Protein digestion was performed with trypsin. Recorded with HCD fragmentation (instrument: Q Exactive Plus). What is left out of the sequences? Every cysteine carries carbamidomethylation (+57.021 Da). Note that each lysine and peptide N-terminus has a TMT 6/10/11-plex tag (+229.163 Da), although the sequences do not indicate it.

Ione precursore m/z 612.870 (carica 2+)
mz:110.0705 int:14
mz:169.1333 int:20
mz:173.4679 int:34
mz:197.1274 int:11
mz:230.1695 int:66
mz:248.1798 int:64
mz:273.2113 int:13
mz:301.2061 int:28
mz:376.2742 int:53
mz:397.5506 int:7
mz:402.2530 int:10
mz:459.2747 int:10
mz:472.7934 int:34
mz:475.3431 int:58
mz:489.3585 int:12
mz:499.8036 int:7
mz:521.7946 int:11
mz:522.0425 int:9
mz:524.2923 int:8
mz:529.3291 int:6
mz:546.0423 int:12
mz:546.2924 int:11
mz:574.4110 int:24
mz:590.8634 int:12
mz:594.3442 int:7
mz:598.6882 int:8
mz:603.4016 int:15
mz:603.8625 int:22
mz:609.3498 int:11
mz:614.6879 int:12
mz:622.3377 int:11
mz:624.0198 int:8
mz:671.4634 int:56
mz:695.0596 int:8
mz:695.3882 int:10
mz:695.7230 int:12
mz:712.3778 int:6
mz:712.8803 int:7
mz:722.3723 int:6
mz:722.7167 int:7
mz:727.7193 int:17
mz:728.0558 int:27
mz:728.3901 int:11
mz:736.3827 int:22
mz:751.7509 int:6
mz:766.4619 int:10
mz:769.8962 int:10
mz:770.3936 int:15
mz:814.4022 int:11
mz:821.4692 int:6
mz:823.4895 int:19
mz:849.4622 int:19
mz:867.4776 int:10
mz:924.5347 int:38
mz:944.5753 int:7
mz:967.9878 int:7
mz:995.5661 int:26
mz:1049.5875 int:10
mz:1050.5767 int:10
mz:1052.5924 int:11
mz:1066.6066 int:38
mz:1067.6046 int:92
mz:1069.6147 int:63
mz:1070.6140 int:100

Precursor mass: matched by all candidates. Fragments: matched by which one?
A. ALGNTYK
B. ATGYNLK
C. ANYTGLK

B, ATGYNLK.

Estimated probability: 99%
Peak annotations: 376.2742: y1 | 489.3585: y2 | 603.4016: y3 | 766.4619: y4 | 823.4895: y5 | 924.5347: y6 | 301.2061: b1 | 402.2530: b2 | 459.2747: b3 | 622.3377: b4 | 736.3827: b5 | 849.4622: b6 | 273.2113: a1 | 594.3442: a4 | 821.4692: a6 | 603.8625: precursor-H2O²⁺ | 230.1695: cleaved tag